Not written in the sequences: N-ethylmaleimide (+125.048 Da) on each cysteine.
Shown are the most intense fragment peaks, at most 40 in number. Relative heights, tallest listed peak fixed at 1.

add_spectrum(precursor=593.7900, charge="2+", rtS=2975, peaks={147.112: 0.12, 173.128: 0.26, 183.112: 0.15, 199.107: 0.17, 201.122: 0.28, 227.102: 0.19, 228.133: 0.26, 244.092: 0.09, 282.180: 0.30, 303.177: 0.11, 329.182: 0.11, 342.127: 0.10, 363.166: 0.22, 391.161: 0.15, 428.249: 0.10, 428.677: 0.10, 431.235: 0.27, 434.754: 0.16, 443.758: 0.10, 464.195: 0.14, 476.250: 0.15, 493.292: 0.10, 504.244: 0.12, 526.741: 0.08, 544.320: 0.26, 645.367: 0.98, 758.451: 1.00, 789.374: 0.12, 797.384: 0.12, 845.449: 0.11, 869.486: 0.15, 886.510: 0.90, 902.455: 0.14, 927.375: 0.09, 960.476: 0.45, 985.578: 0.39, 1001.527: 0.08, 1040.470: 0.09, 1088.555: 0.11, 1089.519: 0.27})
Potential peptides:
1. PEDFETHAIK 0.99
Mods: none
Chemical formula: C53H79N13O18
Calculated monoisotopic mass: 1185.5666 Da
Precursor error: -1.0 ppm
Matched intensity: 20%
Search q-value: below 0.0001
Peak labels: y1+ = 147.112, y7+ = 845.449, y8+ = 960.476, y9+ = 1089.519, b2+ = 227.102, b3+ = 342.127, b7++ = 428.677, b8+ = 927.375, b8++ = 464.195, b9+ = 1040.470, a2+ = 199.107

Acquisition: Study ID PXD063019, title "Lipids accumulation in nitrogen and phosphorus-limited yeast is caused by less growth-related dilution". Species in the dataset: Yarrowia lipolytica and Rhodotorula toruloides. Experimental condition: strain: IFO0880; material: cells; method: label-free data-dependent acquisition, Orbitrap Fusion Lumos. The peptides come from proteins digested with trypsin. The data were collected using HCD fragmentation.